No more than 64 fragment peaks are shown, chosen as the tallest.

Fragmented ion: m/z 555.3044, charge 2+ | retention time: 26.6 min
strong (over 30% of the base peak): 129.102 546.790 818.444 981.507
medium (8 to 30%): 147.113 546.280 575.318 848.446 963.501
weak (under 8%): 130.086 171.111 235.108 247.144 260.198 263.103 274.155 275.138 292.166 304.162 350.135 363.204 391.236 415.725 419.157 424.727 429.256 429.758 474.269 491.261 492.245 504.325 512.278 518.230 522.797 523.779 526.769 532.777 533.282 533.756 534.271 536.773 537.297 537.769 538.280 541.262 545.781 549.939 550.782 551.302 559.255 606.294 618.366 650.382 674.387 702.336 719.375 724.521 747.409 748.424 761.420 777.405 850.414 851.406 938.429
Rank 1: KYAENIMLK
Probability correct: 99%
PTMs: none; Molecular formula: C50H84N12O14S; Error: -0.7 ppm; Share of listed intensity explained: 70%
Fragment ions: 129.102 is y1-H2O, 130.086 is y1-NH3, 147.113 is y1, 235.108 is internal YA, 260.198 is y2, 274.155 is b2-H2O, 275.138 is b2-NH3, 292.166 is b2, 363.204 is b3, 391.236 is y3, 491.261 is y8(2+), 492.245 is b4, 504.325 is y4, 546.790 is precursor-NH3(2+), 606.294 is b5, 618.366 is y5, 719.375 is b6, 747.409 is y6, 818.444 is y7, 850.414 is b7, 963.501 is b8, 981.507 is y8

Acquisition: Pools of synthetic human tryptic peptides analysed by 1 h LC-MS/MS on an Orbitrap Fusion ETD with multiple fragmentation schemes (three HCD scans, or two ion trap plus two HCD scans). Spectra were acquired by HCD fragmentation. No biological sample was used; the peptides were synthesised.